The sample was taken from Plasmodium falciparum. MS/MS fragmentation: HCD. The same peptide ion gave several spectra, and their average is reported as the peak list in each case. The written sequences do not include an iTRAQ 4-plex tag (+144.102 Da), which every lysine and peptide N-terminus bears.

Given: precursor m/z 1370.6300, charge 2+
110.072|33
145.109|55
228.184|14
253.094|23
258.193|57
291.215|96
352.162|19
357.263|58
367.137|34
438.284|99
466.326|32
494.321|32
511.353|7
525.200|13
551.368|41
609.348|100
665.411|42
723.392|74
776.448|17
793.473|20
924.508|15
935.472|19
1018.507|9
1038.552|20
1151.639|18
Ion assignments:
y1 +K: 291.215
y2 +F: 438.284
y3 +L: 551.368
y4 +N: 665.411
y5 +Q: 793.473
y6 +M: 924.508
y7 +N: 1038.552
y8 +I: 1151.639
b1 +I: 258.193
b2 +V: 357.263
b3 +H: 494.321
b4 +D: 609.348
b5 +N: 723.392
b7 +PD: 935.472
y5-NH3: 776.448
b8-H3PO4: 1018.507
a3: 466.326
int HD: 253.094
int VHD: 352.162
int HDN: 367.137
immonium H: 110.072
intact tag: 145.109
Match: IVHDNPDT(ph)NDEDINMQNLFK
How sure: 99%
PTMs: phosphorylation on T8 | Molecular formula: C108[13C]6H179N30[15N]2O42PS | Share of listed intensity explained: 96% | Bonds covered: 14 of 19 | Residues whose order the peaks leave open: P6-D7, T8-D12